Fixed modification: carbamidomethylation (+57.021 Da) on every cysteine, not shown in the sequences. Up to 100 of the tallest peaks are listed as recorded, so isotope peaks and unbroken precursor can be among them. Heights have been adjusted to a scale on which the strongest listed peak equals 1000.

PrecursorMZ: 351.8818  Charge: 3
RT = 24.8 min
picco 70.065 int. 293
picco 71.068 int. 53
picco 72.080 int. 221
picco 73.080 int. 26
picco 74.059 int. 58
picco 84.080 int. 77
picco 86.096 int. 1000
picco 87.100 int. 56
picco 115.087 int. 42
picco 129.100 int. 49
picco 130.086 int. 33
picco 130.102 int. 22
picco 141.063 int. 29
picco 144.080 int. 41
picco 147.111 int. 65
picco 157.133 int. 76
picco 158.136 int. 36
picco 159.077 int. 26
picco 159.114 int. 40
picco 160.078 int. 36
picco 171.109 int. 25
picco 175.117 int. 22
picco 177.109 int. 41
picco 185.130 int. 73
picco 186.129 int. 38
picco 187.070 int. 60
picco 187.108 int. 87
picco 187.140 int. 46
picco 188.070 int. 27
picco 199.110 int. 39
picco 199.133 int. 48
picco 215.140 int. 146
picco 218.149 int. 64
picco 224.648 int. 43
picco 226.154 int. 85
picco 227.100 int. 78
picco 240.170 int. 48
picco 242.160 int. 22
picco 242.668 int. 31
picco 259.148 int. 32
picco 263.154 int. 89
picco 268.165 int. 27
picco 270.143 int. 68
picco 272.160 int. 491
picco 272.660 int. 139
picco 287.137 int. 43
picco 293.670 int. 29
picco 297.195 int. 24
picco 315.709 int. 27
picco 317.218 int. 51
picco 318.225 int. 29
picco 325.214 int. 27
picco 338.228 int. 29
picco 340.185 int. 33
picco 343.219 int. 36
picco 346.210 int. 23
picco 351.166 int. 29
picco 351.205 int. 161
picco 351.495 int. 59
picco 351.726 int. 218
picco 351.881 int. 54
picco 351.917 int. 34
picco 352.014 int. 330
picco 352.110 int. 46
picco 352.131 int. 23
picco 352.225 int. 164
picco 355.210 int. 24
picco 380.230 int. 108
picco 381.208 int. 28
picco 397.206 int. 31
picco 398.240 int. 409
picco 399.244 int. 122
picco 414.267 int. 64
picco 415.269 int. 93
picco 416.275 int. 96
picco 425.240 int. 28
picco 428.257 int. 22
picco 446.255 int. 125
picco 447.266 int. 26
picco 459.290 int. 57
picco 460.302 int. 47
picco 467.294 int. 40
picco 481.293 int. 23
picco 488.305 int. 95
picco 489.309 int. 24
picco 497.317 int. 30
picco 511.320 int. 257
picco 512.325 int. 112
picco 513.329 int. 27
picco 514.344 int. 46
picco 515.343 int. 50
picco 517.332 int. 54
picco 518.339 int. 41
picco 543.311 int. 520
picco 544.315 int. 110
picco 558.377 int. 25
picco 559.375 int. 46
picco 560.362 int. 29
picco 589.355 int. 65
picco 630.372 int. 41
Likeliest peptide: KPATLPEVAK
Certainty: 99%
Modified residues: none
Chemical formula: C48H84N12O14
Error: +0.5 ppm
Bond coverage: 8 of 9
Neutral mass: 1052.624 Da
Peak labels: immonium P 70.065 | immonium P isotope 71.068 | immonium V 72.080 | y1(2+) 74.059 | immonium K-NH3 84.080 | immonium L/I 86.096 | immonium L/I isotope 87.100 | y1-H2O 129.100 | y1-NH3 130.086 | y1 147.111 | y3(2+) 159.114 | int. TL 215.140 | y2 218.149 | b2 226.154 | int. PE 227.100 | y5-H2O(2+) 263.154 | int. PAT 270.143 | y5(2+) 272.160 | y5(2+) isotope 272.660 | b3 297.195 | y3 317.218 | int. LPE 340.185 | precursor-NH3(3+) 346.210 | precursor(3+) 351.881 | b4-H2O 380.230 | b4-NH3 381.208 | int. PEVA 397.206 | b4 398.240 | b4 isotope 399.244 | y4-H2O 428.257 | y4 446.255 | b5 511.320 | b5 isotope 512.325 | b5 2nd isotope 513.329 | y5 543.311 | y5 isotope 544.315

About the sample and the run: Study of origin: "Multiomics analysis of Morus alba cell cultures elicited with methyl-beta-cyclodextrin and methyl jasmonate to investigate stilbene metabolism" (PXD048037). The origin of the sample is Morus alba. Digested with trypsin. Instrument: 6550 iFunnel Q-TOF LC/MS, CID.